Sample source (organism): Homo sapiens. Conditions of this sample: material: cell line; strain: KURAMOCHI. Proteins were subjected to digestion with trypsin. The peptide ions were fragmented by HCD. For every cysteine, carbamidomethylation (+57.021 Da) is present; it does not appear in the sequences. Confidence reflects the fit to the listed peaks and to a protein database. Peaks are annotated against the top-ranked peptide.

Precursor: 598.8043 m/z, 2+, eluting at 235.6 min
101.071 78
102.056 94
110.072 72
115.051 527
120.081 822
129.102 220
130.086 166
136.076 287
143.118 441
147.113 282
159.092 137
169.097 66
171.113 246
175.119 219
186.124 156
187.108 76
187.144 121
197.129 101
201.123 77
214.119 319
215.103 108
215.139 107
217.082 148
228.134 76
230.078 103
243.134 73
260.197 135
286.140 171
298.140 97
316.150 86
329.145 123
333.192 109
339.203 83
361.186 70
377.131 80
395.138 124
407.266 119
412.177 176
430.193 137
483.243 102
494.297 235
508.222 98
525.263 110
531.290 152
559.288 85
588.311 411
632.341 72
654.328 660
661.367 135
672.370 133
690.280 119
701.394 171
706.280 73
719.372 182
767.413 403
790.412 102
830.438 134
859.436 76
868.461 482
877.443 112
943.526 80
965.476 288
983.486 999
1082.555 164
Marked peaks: 115.051 is b1, 120.081 is immonium F, 129.102 is y1-H2O, 130.086 is y1-NH3, 147.113 is y1, 186.124 is a2, 187.108 is int VD-CO, 187.144 is int TI-CO, 197.129 is int TI-H2O, 214.119 is b2, 215.103 is int VD, 215.139 is int TI, 217.082 is int DT, 260.197 is y2, 298.140 is int VDT-H2O, 316.150 is int VDT, 329.145 is b3, 377.131 is int CSF-H2O, 395.138 is int CSF, 407.266 is y3, 430.193 is b4, 483.243 is y8-H2O++, 494.297 is y4, 508.222 is int ICSF, 525.263 is b5-H2O, 654.328 is y5, 767.413 is y6, 868.461 is y7, 965.476 is y8-H2O, 983.486 is y8, 1082.555 is y9
Leading candidate: [Carbamyl]-AVDTICSFLK
ID confidence: almost certain, 99%
Mods: carbamylation on the N-terminus
Matched intensity: 62%
Bond coverage: 9 of 9
Source protein: 2'-5'-oligoadenylate synthase 3 (OAS3, Q9Y6K5)
Residues: 776-785
Residues the ladder does not order: none